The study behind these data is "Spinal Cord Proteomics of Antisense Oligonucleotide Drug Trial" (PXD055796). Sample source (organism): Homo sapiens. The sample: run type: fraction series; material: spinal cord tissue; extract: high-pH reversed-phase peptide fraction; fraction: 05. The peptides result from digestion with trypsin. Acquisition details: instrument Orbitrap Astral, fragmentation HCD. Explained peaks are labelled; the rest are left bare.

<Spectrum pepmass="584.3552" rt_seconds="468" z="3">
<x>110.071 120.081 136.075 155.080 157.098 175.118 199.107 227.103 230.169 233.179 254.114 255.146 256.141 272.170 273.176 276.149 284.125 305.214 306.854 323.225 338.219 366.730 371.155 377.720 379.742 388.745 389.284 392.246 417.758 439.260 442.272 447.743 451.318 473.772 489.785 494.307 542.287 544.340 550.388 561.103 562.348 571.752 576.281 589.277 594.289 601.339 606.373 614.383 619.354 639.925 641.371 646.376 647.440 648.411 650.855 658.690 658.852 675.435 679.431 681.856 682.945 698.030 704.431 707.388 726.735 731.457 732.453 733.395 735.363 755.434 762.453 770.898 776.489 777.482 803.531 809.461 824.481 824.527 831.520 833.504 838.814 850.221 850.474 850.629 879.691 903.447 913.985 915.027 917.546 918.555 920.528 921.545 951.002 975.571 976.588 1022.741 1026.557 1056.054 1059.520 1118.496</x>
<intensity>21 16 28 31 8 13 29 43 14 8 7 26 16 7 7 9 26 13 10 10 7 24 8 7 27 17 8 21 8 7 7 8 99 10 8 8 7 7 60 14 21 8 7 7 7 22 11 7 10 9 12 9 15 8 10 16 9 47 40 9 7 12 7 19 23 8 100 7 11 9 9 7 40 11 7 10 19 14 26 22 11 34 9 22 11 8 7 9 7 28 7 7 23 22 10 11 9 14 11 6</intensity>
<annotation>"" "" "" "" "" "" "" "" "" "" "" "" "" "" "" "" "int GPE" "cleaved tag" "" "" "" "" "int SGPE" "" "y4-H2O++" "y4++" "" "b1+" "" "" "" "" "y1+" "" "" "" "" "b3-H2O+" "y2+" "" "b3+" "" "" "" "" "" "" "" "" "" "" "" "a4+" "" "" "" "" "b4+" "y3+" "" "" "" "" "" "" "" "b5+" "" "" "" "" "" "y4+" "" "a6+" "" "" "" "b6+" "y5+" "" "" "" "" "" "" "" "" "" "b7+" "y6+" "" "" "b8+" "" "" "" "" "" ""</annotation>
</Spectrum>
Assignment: [+304.2071]-SLGIGVSGPEVK[+304.2071]
Estimated confidence: 0.99
Close rivals: none found
Modifications: a TMTpro tag on the N-terminus and a TMTpro tag on K12
Molecular formula: C66[13C]14H137N15[15N]4O23
Monoisotopic mass: 1750.0486 Da
Explained intensity: 40%
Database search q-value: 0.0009
Protein: Periaxin (PRX, Q9BXM0)
Organism: Homo sapiens
Order not shown by the fragments: L2-G3